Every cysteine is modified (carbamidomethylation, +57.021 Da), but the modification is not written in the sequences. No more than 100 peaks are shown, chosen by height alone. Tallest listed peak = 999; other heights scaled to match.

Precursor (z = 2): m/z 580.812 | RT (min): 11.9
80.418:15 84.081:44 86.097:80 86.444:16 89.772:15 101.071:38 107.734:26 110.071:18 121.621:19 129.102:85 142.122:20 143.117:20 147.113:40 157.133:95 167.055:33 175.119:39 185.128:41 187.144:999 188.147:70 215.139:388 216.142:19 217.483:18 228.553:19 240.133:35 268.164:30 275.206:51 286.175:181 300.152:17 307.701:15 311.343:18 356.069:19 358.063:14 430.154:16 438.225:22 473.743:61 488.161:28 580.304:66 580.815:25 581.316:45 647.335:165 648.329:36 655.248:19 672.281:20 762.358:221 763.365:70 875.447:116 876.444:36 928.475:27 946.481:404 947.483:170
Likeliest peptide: TIAIDGGEEKK (0.99)
Theoretical neutral mass: 1159.6085 Da
Matched intensity: 84%
Neutral mass: 1159.609 Da
Marked peaks: 147.113 [y1], 275.206 [y2], 647.335 [y6], 762.358 [y7], 875.447 [y8], 438.225 [y8 2+], 946.481 [y9], 473.743 [y9 2+], 215.139 [b2], 286.175 [b3], 129.102 [y1-H2O], 928.475 [y9-H2O], 268.164 [b3-H2O], 187.144 [a2], 157.133 [int(IA-CO)], 185.128 [int(IA)], 300.152 [int(AID)], 84.081 [imm. K-NH3], 86.097 [imm. L/I], 188.147 [a2 isotope], 216.142 [b2 isotope], 763.365 [y7 isotope], 876.444 [y8 isotope], 947.483 [y9 isotope]

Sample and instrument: Species of origin: Aspergillus brasiliensis CBS 101740. Experimental condition: strain: CBS 101740; material: conidia; treatment: pulsed light; dose: 1.24 J/cm2. Cleavage enzyme: trypsin. The mass spectrometer was Q Exactive HF.